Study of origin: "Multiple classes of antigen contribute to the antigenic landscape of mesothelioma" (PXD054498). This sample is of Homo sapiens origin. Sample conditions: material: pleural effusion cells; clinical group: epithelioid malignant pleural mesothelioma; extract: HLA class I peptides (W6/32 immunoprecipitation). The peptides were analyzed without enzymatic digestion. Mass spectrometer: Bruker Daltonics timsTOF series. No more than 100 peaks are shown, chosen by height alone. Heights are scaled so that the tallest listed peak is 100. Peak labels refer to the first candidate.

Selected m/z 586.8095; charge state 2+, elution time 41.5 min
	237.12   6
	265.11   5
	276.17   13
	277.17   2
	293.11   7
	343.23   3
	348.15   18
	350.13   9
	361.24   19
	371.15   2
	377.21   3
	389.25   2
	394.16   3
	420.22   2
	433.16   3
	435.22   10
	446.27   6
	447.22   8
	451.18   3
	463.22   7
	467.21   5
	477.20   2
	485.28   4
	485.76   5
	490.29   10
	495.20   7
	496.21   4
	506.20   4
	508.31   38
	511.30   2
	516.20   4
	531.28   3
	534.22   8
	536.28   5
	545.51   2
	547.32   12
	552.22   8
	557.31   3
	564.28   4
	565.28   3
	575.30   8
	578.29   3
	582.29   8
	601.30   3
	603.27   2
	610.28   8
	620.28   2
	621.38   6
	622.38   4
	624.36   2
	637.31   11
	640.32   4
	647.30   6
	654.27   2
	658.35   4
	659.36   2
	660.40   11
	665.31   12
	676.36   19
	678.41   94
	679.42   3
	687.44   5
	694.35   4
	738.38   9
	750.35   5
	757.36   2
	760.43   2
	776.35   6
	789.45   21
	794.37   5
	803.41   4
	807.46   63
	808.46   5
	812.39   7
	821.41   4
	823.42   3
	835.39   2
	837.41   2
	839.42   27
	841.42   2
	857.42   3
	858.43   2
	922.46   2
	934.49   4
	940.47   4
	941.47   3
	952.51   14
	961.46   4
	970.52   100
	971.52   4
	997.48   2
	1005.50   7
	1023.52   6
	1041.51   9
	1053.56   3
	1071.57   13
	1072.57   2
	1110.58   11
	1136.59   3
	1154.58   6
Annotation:
361.24  y3
508.31  y4
621.38  y5
678.41  y6
807.46  y7
970.52  y8
485.76  y8^2
1071.57  y9
536.28  y9^2
495.20  b4
552.22  b5
665.31  b6
812.39  b7
940.47  b8
1041.51  b9
343.23  y3-H2O
490.29  y4-H2O
660.40  y6-H2O
789.45  y7-H2O
952.51  y8-H2O
1053.56  y9-H2O
348.15  b3-H2O
477.20  b4-H2O
534.22  b5-H2O
647.30  b6-H2O
794.37  b7-H2O
922.46  b8-H2O
1023.52  b9-H2O
467.21  a4
637.31  a6
578.29  precursor-NH3^2
237.12  internal-TY-CO
265.11  internal-TY
276.17  internal-FK
293.11  internal-YE
350.13  internal-YEG
377.21  internal-FKT
389.25  internal-IFK
394.16  internal-TYE
446.27  internal-GIFK
447.22  internal-EGIF
451.18  internal-TYEG
463.22  internal-YEGI
277.17  internal-FK iso1
496.21  b4 iso1
622.38  y5 iso1
679.42  y6 iso1
808.46  y7 iso1
941.47  b8 iso1
971.52  y8 iso1
1072.57  y9 iso1
Possible identities:
  TTYEGIFKTL (confidence 99%)
Mods: none | Formula: C55H85N11O17 | Monoisotopic mass: 1171.6125 Da | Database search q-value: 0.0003 | Source protein: Ataxin-2-like protein (ATXN2L, Q8WWM7) | Residues: 143-152 | Neutral mass: 1171.604 Da | Order not fixed by the main ion series: none